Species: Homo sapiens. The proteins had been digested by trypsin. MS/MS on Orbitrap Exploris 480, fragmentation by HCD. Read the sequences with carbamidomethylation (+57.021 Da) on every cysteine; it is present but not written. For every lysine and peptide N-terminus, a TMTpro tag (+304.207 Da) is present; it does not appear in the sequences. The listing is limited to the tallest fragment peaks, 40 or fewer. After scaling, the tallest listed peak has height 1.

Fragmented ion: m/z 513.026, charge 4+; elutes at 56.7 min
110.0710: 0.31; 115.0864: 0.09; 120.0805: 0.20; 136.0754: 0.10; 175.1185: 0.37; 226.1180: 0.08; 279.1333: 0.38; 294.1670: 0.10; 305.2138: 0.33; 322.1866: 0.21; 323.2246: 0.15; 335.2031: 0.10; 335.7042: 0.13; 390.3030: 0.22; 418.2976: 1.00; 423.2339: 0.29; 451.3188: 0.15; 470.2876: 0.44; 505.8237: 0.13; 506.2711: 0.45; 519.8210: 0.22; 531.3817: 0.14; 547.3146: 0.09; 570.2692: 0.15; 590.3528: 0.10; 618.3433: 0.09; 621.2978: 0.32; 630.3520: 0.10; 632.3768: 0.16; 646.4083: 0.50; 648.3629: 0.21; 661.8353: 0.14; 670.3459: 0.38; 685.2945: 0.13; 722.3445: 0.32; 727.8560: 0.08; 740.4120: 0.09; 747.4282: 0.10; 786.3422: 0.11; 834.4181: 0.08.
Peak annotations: 175.1185 is y1 +R | 322.1866 is y2 +F | 423.2339 is y3 +T | 570.2692 is y4 +M[Oxidation] | 685.2945 is y5 +D | 786.3422 is y6 +T | 418.2976 is b1 +L | 531.3817 is b2 +L | 646.4083 is b3 +D | 470.2876 is b5^2+ +HR | 519.8210 is b6^2+ +V | 632.3768 is b8^2+ +PQ | 740.4120 is b10^2+ +TD | 506.2711 is y4-CH4SO | 621.2978 is y5-CH4SO | 722.3445 is y6-CH4SO | 390.3030 is a1 | 226.1180 is internal PQ | 294.1670 is internal HR | 110.0710 is imm. H | 120.0805 is imm. F | 305.2138 is cleaved tag
Sequence: LLDHRVPQTDM[Oxidation]TFR (99%)
PTMs: oxidation on M11
Elemental formula: C83[13C]7H146N24[15N]2O26S
Calculated monoisotopic mass: 2048.0798 Da
Explained intensity: 70%
Cleavages seen: 11 of 13
Protein: Apolipoprotein B-100 (APOB, P04114)
Protein positions: 1211-1224
Organism: Homo sapiens